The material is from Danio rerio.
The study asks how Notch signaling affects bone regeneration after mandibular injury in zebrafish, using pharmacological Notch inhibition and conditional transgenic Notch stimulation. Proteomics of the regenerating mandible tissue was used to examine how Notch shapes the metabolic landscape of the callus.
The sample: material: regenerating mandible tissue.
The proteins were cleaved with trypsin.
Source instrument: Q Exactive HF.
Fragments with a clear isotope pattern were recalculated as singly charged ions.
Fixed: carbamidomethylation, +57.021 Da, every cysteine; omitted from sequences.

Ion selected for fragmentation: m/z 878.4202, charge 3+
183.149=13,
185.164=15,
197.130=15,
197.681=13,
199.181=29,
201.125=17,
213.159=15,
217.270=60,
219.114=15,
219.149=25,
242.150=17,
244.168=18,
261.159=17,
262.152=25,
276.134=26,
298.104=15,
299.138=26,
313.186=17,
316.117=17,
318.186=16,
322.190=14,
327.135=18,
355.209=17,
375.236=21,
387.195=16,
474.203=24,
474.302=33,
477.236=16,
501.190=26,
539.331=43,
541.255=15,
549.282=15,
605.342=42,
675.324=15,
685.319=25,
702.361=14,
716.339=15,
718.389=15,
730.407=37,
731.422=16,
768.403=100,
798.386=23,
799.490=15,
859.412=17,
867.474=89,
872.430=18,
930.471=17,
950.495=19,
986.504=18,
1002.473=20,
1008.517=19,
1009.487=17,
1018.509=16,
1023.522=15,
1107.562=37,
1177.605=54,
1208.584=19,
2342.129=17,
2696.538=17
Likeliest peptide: YYFVGETVEDFSTDIVYMVLSR 90%
Modifications: none
Mass error: -0.7 ppm
Explained intensity: 30%
Bonds covered: 9 of 21
Order not fixed by the main ion series: V4-G5, E6-I15, S21-R22
Fragment assignments:
183.149=13 = unassigned,
185.164=15 = unassigned,
197.130=15 = unassigned,
197.681=13 = unassigned,
199.181=29 = unassigned,
201.125=17 = unassigned,
213.159=15 = unassigned,
217.270=60 = unassigned,
219.114=15 = unassigned,
219.149=25 = unassigned,
242.150=17 = unassigned,
244.168=18 = unassigned,
261.159=17 = unassigned,
262.152=25 = y2,
276.134=26 = unassigned,
298.104=15 = unassigned,
299.138=26 = a2,
313.186=17 = unassigned,
316.117=17 = unassigned,
318.186=16 = unassigned,
322.190=14 = unassigned,
327.135=18 = b2,
355.209=17 = unassigned,
375.236=21 = y3,
387.195=16 = unassigned,
474.203=24 = b3,
474.302=33 = y4,
477.236=16 = unassigned,
501.190=26 = unassigned,
539.331=43 = unassigned,
541.255=15 = unassigned,
549.282=15 = unassigned,
605.342=42 = y5,
675.324=15 = unassigned,
685.319=25 = unassigned,
702.361=14 = unassigned,
716.339=15 = unassigned,
718.389=15 = unassigned,
730.407=37 = unassigned,
731.422=16 = unassigned,
768.403=100 = y6,
798.386=23 = unassigned,
799.490=15 = unassigned,
859.412=17 = unassigned,
867.474=89 = y7,
872.430=18 = p-18^3+,
930.471=17 = unassigned,
950.495=19 = unassigned,
986.504=18 = unassigned,
1002.473=20 = y17^2+,
1008.517=19 = unassigned,
1009.487=17 = unassigned,
1018.509=16 = unassigned,
1023.522=15 = unassigned,
1107.562=37 = unassigned,
1177.605=54 = unassigned,
1208.584=19 = unassigned,
2342.129=17 = unassigned,
2696.538=17 = unassigned